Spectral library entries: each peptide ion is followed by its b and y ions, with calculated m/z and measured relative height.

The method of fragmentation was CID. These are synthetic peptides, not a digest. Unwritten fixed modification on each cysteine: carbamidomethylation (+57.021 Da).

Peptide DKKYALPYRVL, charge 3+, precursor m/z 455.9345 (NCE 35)
add_peak(132.102, 1) (y1)
add_peak(186.616, 1) (b3²⁺)
add_peak(194.139, 1) (y3²⁺)
add_peak(231.170, 1) (y2)
add_peak(268.147, 2) (b4²⁺)
add_peak(275.671, 1) (y4²⁺)
add_peak(324.197, 100) (y5²⁺)
add_peak(360.208, 42) (b6²⁺)
add_peak(372.224, 1) (b3)
add_peak(380.739, 4) (y6²⁺)
add_peak(387.271, 3) (y3)
add_peak(408.734, 4) (b7²⁺)
add_peak(416.258, 1) (y7²⁺)
add_peak(490.266, 1) (b8²⁺)
add_peak(497.790, 1) (y8²⁺)
add_peak(535.287, 3) (b4)
add_peak(550.335, 14) (y4)
add_peak(561.837, 6) (y9²⁺)
add_peak(568.317, 1) (b9²⁺)
add_peak(606.325, 4) (b5)
add_peak(617.851, 2) (b10²⁺)
add_peak(647.388, 79) (y5)
add_peak(719.409, 22) (b6)
add_peak(760.472, 1) (y6)
add_peak(816.461, 1) (b7)
add_peak(831.509, 1) (y7)
add_peak(994.572, 1) (y8)

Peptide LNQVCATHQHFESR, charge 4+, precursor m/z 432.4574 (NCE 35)
add_peak(175.119, 1) (y1)
add_peak(196.100, 1) (y3²⁺)
add_peak(228.134, 14) (b2)
add_peak(262.151, 4) (y2)
add_peak(268.465, 1) (y6³⁺)
add_peak(269.635, 5) (y4²⁺)
add_peak(314.151, 1) (y7³⁺)
add_peak(338.164, 1) (y5²⁺)
add_peak(347.834, 1) (y8³⁺)
add_peak(356.193, 4) (b3)
add_peak(371.513, 8) (y9³⁺)
add_peak(391.194, 4) (y3)
add_peak(397.189, 1) (b10³⁺)
add_peak(402.193, 2) (y6²⁺)
add_peak(424.856, 29) (y10³⁺)
add_peak(446.212, 2) (b11³⁺)
add_peak(455.261, 2) (b4)
add_peak(462.721, 1) (b8²⁺)
add_peak(470.723, 4) (y7²⁺)
add_peak(489.226, 4) (b12³⁺)
add_peak(518.237, 2) (b13³⁺)
add_peak(538.579, 100) (y13³⁺)
add_peak(556.765, 8) (y9²⁺)
add_peak(595.280, 5) (b10²⁺)
add_peak(615.292, 1) (b5)
add_peak(636.781, 14) (y10²⁺)
add_peak(668.814, 1) (b11²⁺)
add_peak(675.321, 1) (y5)
add_peak(686.315, 14) (y11²⁺)
add_peak(686.329, 14) (b6)
add_peak(733.336, 1) (b12²⁺)
add_peak(750.344, 1) (y12²⁺)
add_peak(787.377, 1) (b7)
add_peak(803.379, 1) (y6)
add_peak(807.366, 1) (y13²⁺)
add_peak(924.436, 1) (b8)
add_peak(940.438, 1) (y7)
add_peak(1041.486, 1) (y8)
add_peak(1052.494, 1) (b9)
add_peak(1112.523, 1) (y9)

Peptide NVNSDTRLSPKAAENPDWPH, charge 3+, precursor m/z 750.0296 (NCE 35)
add_peak(214.119, 1) (b2)
add_peak(253.130, 14) (y2)
add_peak(326.148, 1) (y5²⁺)
add_peak(328.162, 1) (b3)
add_peak(383.169, 1) (y6²⁺)
add_peak(394.188, 1) (b7²⁺)
add_peak(415.194, 1) (b4)
add_peak(439.209, 14) (y3)
add_peak(483.209, 1) (y8²⁺)
add_peak(494.246, 1) (b9²⁺)
add_peak(518.728, 1) (y9²⁺)
add_peak(530.221, 3) (b5)
add_peak(554.236, 2) (y4)
add_peak(582.775, 2) (y10²⁺)
add_peak(606.820, 1) (b11²⁺)
add_peak(631.268, 10) (b6)
add_peak(631.302, 10) (y11²⁺)
add_peak(642.339, 12) (b12²⁺)
add_peak(651.289, 18) (y5)
add_peak(674.818, 3) (y12²⁺)
add_peak(677.857, 7) (b13²⁺)
add_peak(731.360, 3) (y13²⁺)
add_peak(742.379, 4) (b14²⁺)
add_peak(765.331, 11) (y6)
add_peak(787.369, 3) (b7)
add_peak(799.400, 18) (b15²⁺)
add_peak(809.410, 1) (y14²⁺)
add_peak(859.934, 14) (y15²⁺)
add_peak(894.374, 6) (y7)
add_peak(900.453, 10) (b8)
add_peak(905.440, 100) (b17²⁺)
add_peak(917.448, 4) (y16²⁺)
add_peak(960.964, 9) (y17²⁺)
add_peak(965.411, 10) (y8)
add_peak(987.485, 48) (b9)
add_peak(998.480, 70) (b18²⁺)
add_peak(1017.985, 48) (y18²⁺)
add_peak(1036.448, 12) (y9)
add_peak(1047.006, 8) (b19²⁺)
add_peak(1067.519, 1) (y19²⁺)
add_peak(1084.538, 1) (b10)
add_peak(1164.543, 1) (y10)
add_peak(1212.633, 3) (b11)
add_peak(1261.596, 2) (y11)
add_peak(1283.670, 1) (b12)
add_peak(1348.628, 1) (y12)
add_peak(1354.707, 1) (b13)
add_peak(1461.712, 1) (y13)
add_peak(1483.750, 1) (b14)
add_peak(1597.793, 2) (b15)
add_peak(1617.813, 1) (y14)
add_peak(1694.846, 1) (b16)
add_peak(1809.873, 1) (b17)